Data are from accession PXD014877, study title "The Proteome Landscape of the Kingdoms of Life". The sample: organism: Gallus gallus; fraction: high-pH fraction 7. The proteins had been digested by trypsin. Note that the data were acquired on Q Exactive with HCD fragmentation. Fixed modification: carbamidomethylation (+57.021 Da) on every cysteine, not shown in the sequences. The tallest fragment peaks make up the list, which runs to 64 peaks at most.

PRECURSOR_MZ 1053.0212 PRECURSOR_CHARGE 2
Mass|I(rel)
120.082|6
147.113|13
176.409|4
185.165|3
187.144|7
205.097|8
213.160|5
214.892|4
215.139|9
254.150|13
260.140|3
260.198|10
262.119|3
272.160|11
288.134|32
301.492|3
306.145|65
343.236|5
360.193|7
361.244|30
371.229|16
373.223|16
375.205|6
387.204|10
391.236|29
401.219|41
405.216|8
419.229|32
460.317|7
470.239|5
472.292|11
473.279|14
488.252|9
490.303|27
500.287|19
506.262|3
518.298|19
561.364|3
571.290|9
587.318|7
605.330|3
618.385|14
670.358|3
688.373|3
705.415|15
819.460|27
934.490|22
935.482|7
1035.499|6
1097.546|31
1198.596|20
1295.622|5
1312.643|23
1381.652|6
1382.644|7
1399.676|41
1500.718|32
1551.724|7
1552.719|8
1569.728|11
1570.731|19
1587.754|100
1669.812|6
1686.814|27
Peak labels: 147.11 [y1], 260.20 [y2], 361.24 [y3], 460.32 [y4], 561.36 [y5], 618.39 [y6], 705.42 [y7], 819.46 [y8], 934.49 [y9], 1097.55 [y10], 1198.60 [y11], 1312.64 [y12], 1399.68 [y13], 1500.72 [y14], 1587.75 [y15], 1686.81 [y16], 205.10 [b2], 306.15 [b3], 419.23 [b4], 518.30 [b5], 605.33 [b6], 343.24 [y3-H2O], 1295.62 [y12-NH3], 1381.65 [y13-H2O], 1569.73 [y15-H2O], 1570.73 [y15-NH3], 1669.81 [y16-NH3], 288.13 [b3-H2O], 401.22 [b4-H2O], 500.29 [b5-H2O], 587.32 [b6-H2O], 688.37 [b7-H2O], 1382.64 [b13-H2O], 391.24 [a4], 490.30 [a5], 185.17 [int. LV-CO], 187.14 [int. TL-CO], 213.16 [int. LV], 215.14 [int. TL], 254.15 [int. GTL-H2O], 272.16 [int. GTL], 371.23 [int. GTLV], 120.08 [Imm-F]
Candidates, best first:
#1 FGTLVSTSNTYDNSGTVTIK, probability 0.99
Mods: none
Chemical formula: C91H145N23O34
Explained intensity: 85%
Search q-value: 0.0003
Organism: Gallus gallus
Precursor neutral mass: 2104.028 Da
Residues the ladder does not order: F1-G2